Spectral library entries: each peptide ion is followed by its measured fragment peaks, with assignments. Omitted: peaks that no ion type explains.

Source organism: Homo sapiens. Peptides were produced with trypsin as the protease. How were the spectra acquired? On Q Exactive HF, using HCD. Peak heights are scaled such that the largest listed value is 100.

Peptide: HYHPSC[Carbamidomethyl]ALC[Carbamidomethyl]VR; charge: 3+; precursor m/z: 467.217
mz[110.072]=94 "imm H"
mz[133.043]=15 "imm C(cam)"
mz[136.076]=45 "imm Y"
mz[175.119]=100 "y1"
mz[301.130]=30 "b2"
mz[311.640]=13 "b5++"
mz[420.177]=80 "b3-H2O"
mz[434.217]=25 "y3"
mz[438.188]=22 "b3"
mz[547.307]=27 "y4"
mz[618.340]=31 "y5"
mz[778.371]=40 "y6"
mz[865.406]=26 "y7"
Reliability: 99%

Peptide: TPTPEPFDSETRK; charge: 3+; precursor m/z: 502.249
mz[102.055]=30 "imm E"
mz[120.081]=91 "imm F"
mz[129.102]=100 "y1-H2O"
mz[130.087]=29 "y1-NH3"
mz[147.113]=71 "y1"
mz[171.113]=54 "a2"
mz[199.108]=81 "b2"
mz[310.672]=23 "y5++"
mz[404.261]=19 "y3"
mz[490.244]=57 "y8++"
mz[526.251]=27 "b5"
mz[603.292]=28 "y10++"
mz[620.339]=30 "y5"
mz[735.368]=39 "y6"
mz[979.487]=56 "y8"
Reliability: 99%